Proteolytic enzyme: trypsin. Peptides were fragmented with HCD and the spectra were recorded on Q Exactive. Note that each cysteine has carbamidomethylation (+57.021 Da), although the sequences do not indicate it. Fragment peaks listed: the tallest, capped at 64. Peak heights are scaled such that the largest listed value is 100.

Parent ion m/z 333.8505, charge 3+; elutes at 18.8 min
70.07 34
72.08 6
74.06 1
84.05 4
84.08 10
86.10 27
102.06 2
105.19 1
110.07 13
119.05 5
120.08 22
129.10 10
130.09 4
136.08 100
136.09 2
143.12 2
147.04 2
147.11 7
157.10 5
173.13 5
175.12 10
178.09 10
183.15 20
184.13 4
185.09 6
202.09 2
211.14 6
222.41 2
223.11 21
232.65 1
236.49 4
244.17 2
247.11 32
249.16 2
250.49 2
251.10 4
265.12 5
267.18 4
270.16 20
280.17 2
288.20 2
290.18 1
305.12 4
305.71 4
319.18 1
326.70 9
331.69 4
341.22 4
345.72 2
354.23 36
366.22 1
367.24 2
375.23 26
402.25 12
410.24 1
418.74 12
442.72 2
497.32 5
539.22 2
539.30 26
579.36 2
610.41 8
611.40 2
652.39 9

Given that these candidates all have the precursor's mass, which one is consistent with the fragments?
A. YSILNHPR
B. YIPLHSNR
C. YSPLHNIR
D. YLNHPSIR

C
For the b and y ions, the match counts are 4 for A, 2 for B, 10 for C and 3 for D.

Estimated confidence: 99%
Fragment annotation: y1+ at 175.12, y2+ at 288.20, y3+ at 402.25, y4+ at 539.30, y4++ at 270.16, y5+ at 652.39, y5++ at 326.70, y6++ at 375.23, y6+++ at 250.49, y7++ at 418.74, b2+ at 251.10, a2+ at 223.11, int. SP-CO at 157.10, int. PL-CO at 183.15, int. SP at 185.09, int. PL at 211.14, immonium P at 70.07, immonium L/I at 86.10, immonium H at 110.07, immonium Y at 136.08